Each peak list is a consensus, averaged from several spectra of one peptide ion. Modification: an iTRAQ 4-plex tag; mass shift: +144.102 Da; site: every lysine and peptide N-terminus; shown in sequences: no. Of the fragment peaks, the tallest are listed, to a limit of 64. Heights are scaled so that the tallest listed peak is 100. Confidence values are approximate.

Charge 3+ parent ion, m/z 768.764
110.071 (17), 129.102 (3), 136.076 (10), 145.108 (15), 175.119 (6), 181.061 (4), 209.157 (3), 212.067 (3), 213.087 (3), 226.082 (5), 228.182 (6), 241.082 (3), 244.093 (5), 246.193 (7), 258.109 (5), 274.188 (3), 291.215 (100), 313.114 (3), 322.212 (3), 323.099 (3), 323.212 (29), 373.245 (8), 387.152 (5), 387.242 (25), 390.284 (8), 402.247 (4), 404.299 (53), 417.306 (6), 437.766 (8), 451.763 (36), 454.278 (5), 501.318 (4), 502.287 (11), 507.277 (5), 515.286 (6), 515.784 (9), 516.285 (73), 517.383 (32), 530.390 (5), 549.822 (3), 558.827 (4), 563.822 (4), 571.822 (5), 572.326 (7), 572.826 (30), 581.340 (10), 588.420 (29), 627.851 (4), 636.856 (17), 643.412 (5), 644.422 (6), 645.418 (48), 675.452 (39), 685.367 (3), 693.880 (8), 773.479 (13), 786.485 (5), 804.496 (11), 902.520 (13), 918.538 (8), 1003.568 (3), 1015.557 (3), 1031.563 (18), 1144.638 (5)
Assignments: 291.215 is y1, 404.299 is y2, 517.383 is y3, 588.420 is y4, 675.452 is y5, 804.496 is y6, 918.538 is y7, 417.306 is b1, 209.157 is b1²⁺, 530.390 is b2, 645.418 is b3, 323.212 is b3²⁺, 773.479 is b4, 387.242 is b4²⁺, 902.520 is b5, 451.763 is b5²⁺, 1031.563 is b6, 516.285 is b6²⁺, 1144.638 is b7, 572.826 is b7²⁺, 636.856 is b8²⁺, 693.880 is b9²⁺, 274.188 is y1-NH3, 786.485 is y6-H2O, 1015.557 is y8-NH3, 571.822 is y9-H2O²⁺, 507.277 is b6-H2O²⁺, 563.822 is b7-H2O²⁺, 627.851 is b8-H2O²⁺, 685.367 is b9-NH3²⁺, 1003.568 is a6, 244.093 is DQ internal, 258.109 is QE internal, 387.152 is QEE internal, 145.108 is whole tag
First choice: KIDQEELQNNESALIK (prob. 0.99)
Elemental formula: C91[13C]9H170N25[15N]3O33
Theoretical neutral mass: 2303.2698 Da
Intensity explained: 79%
Order taken from the database: none

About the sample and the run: The sample was taken from Plasmodium falciparum. How were the ions fragmented? By HCD.